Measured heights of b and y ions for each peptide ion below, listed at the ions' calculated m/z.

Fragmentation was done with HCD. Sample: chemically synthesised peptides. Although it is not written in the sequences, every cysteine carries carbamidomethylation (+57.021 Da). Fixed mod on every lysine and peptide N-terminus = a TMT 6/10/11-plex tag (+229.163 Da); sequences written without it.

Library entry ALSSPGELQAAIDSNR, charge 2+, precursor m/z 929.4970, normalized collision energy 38
175.119 ... 1000 = y1
289.162 ... 77 = y2
301.207 ... 785 = b1
376.194 ... 984 = y3
414.291 ... 446 = b2
491.221 ... 123 = y4
501.323 ... 415 = b3
588.355 ... 415 = b4
604.305 ... 369 = y5
742.430 ... 62 = b6
746.379 ... 92 = y7
871.472 ... 277 = b7
874.438 ... 92 = y8
984.556 ... 123 = b8
987.522 ... 185 = y9
1112.615 ... 62 = b9
1183.652 ... 62 = b10
1254.689 ... 77 = b11
1270.639 ... 231 = y12
1357.671 ... 92 = y13
1444.703 ... 108 = y14
1557.787 ... 77 = y15

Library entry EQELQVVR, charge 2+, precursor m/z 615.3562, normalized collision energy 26
175.119 ... 1000 = y1
274.187 ... 60 = y2
359.213 ... 370 = b1
373.256 ... 50 = y3
487.271 ... 100 = b2
501.314 ... 60 = y4
614.398 ... 440 = y5
729.398 ... 210 = b4
743.441 ... 70 = y6
857.457 ... 480 = b5
871.500 ... 320 = y7
956.525 ... 430 = b6
1055.593 ... 520 = b7

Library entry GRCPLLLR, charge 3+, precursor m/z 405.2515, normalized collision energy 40
175.119 ... 1000 = y1
222.150 ... 360 = b2²⁺
287.192 ... 140 = b1
288.203 ... 200 = y2
302.165 ... 180 = b3²⁺
306.216 ... 30 = y5²⁺
350.692 ... 90 = b4²⁺
401.287 ... 440 = y3
407.234 ... 280 = b5²⁺
443.293 ... 190 = b2
463.776 ... 80 = b6²⁺
464.281 ... 50 = y7²⁺
514.371 ... 260 = y4
611.424 ... 410 = y5
700.376 ... 20 = b4
771.455 ... 130 = y6
813.460 ... 60 = b5
926.544 ... 10 = b6

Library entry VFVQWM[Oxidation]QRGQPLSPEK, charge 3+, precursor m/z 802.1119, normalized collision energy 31
329.239 ... 1000 = b1
376.276 ... 1000 = y1
476.307 ... 500 = b2
575.375 ... 500 = b3
602.371 ... 1000 = y3
689.403 ... 500 = y4
703.434 ... 500 = b4
753.398 ... 250 = b10²⁺
899.540 ... 750 = y6
1038.549 ... 500 = y15²⁺

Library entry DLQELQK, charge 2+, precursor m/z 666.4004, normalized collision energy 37
345.197 ... 1000 = b1
376.276 ... 620 = y1
458.281 ... 430 = b2
504.334 ... 450 = y2
586.340 ... 530 = b3
617.418 ... 470 = y3
715.382 ... 840 = b4
746.461 ... 320 = y4
828.466 ... 430 = b5
874.520 ... 230 = y5
956.525 ... 290 = b6
987.604 ... 300 = y6